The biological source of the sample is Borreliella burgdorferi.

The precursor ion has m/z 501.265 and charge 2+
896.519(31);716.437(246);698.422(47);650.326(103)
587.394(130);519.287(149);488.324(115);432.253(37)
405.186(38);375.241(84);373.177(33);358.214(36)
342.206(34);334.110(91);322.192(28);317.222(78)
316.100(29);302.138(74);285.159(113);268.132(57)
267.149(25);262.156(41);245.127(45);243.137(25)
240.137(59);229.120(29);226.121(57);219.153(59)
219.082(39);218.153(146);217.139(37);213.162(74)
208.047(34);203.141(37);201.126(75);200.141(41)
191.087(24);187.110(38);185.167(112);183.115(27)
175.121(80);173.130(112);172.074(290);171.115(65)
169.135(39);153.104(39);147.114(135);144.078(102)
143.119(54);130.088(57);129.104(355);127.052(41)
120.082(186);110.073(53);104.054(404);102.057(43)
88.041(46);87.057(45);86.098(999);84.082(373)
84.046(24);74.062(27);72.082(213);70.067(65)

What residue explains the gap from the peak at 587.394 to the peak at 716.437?
The residue mass of glutamate (E) is 129.043, which matches the gap of 129.043.

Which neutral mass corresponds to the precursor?
The expression (m/z − 1.00728) × 2 evaluates to 1000.515 Da.

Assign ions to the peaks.
147.11: y1 +K
218.15: y2 +A
587.39: y5 +LQK
716.44: y6 +E
129.10: y1-H2O
130.09: y1-NH3
200.14: y2-H2O
201.13: y2-NH3
698.42: y6-H2O
84.05: E-H2O immonium
84.08: K-NH3 immonium
86.10: L/I immonium
87.06: N immonium
102.06: E immonium

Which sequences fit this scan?
[Acetyl]-ENELQKAK (high, 99%)

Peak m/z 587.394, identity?
It is y5 at m/z 587.394: the last 5 residues (LQKAK), charge 1+.